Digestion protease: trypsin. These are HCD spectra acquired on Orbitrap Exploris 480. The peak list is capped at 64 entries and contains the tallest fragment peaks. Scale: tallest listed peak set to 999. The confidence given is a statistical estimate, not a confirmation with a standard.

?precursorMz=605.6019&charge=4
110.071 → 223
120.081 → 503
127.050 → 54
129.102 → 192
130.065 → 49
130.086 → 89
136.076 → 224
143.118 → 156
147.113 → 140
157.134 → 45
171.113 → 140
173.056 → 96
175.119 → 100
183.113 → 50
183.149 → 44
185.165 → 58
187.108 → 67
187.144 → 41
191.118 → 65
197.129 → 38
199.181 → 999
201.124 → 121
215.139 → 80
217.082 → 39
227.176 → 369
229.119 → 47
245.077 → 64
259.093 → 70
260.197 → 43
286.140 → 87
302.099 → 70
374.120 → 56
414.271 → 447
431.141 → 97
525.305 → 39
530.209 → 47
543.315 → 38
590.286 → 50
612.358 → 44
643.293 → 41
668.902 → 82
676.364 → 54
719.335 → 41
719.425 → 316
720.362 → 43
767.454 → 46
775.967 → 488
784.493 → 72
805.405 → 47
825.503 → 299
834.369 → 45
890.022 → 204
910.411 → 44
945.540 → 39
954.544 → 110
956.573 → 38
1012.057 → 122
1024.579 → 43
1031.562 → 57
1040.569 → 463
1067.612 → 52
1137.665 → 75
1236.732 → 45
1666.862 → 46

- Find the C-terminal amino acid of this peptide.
  K, that is, lysine.

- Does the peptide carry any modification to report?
  No, there is none to report.

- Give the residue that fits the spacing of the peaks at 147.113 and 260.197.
  Observed 113.084, residue mass 113.084, matched to leucine or isoleucine (L/I).

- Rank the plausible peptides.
  LIIGDEEVLTIRPADKLEPGLK (99%)

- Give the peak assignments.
  147.113: y1; 260.197: y2; 414.271: y4; 543.315: y5; 784.493: y7; 1067.612: y10; 612.358: y11^2+; 668.902: y12^2+; 719.425: y13^2+; 775.967: y14^2+; 825.503: y15^2+; 890.022: y16^2+; 954.544: y17^2+; 1012.057: y18^2+; 1040.569: y19^2+; 227.176: b2; 129.102: y1-H2O; 130.086: y1-NH3; 525.305: y5-H2O; 945.540: y17-H2O^2+; 1031.562: y19-H2O^2+; 199.181: a2; 143.118: int(IG-CO); 171.113: int(IG); 173.056: int(GD); 187.144: int(LT-CO); 197.129: int(LT-H2O); 201.124: int(EV-CO); 215.139: int(LT); 217.082: int(DE-CO); 229.119: int(EV); 245.077: int(DE); 259.093: int(EE); 286.140: int(IGD); 302.099: int(GDE); 374.120: int(DEE); 431.141: int(GDEE)